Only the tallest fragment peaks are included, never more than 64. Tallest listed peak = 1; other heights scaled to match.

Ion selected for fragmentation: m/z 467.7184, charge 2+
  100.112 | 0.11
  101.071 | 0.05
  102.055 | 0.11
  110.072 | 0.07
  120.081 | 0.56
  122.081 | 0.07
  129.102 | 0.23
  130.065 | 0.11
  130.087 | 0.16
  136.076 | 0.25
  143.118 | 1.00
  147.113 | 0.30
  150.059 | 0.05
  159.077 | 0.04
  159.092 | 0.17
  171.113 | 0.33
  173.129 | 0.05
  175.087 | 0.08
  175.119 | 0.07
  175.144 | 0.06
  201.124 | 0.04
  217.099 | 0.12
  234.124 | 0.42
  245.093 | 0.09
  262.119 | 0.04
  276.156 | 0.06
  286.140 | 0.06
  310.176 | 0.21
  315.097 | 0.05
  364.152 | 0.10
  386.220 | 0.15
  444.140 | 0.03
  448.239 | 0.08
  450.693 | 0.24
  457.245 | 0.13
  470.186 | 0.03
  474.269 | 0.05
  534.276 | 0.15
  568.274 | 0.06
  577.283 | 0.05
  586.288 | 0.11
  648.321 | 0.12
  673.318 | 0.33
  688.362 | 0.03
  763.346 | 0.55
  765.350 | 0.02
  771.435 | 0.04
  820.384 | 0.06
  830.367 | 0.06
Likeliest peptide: NFSEFYK [99%]
Calculated monoisotopic mass: 933.4232 Da | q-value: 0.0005 | Precursor neutral mass: 933.422 Da | Termini: one end was not made by the enzyme | Residues the ladder does not order: none
Marked peaks: 102.055 -> Imm-E, 120.081 -> Imm-F, 129.102 -> y1-H2O, 130.087 -> y1-NH3, 136.076 -> Imm-Y, 147.113 -> y1, 234.124 -> a2, 245.093 -> b2-NH3, 262.119 -> b2, 310.176 -> y2, 364.152 -> internal FSE, 457.245 -> y3, 568.274 -> y4-H2O, 586.288 -> y4, 673.318 -> y5, 820.384 -> y6

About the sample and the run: Sample from Mus musculus. Conditions of this sample: material: brain. The proteins were cleaved with trypsin. The experiment used Q Exactive as its mass spectrometer.